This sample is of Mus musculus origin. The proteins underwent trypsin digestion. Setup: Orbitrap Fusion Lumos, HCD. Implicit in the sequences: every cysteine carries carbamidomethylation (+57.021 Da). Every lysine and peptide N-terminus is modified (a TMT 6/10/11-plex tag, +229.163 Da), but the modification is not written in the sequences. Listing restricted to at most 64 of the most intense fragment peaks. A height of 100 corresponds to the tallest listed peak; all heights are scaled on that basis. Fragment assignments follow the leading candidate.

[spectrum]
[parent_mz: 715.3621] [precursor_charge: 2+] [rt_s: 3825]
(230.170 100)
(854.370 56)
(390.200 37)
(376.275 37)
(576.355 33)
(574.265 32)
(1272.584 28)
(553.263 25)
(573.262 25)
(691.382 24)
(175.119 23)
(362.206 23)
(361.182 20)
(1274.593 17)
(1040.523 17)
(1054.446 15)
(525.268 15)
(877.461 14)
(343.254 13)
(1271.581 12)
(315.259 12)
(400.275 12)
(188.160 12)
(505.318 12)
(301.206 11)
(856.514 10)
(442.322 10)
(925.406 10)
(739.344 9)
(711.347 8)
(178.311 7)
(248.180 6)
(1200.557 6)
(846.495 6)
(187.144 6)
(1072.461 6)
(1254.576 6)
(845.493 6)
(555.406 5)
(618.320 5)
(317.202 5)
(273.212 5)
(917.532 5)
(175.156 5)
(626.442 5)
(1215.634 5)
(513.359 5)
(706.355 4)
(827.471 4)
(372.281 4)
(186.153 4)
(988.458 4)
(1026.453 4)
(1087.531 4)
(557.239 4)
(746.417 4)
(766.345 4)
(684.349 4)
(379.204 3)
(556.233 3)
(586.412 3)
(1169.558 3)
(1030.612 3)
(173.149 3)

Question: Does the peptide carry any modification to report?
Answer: Nope.

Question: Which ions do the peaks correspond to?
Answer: 230.170 is tag ion, 362.206 is a1, 376.275 is y1, 390.200 is b1, 505.318 is y2, 525.268 is a2, 553.263 is b2, 576.355 is y3, 691.382 is y4, 706.355 is precursor-H2O^2, 711.347 is a3, 739.344 is b3, 854.370 is b4, 877.461 is y5, 925.406 is b5, 1026.453 is a6, 1040.523 is y6, 1054.446 is b6

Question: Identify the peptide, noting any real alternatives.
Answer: CYWDAEK [0.99]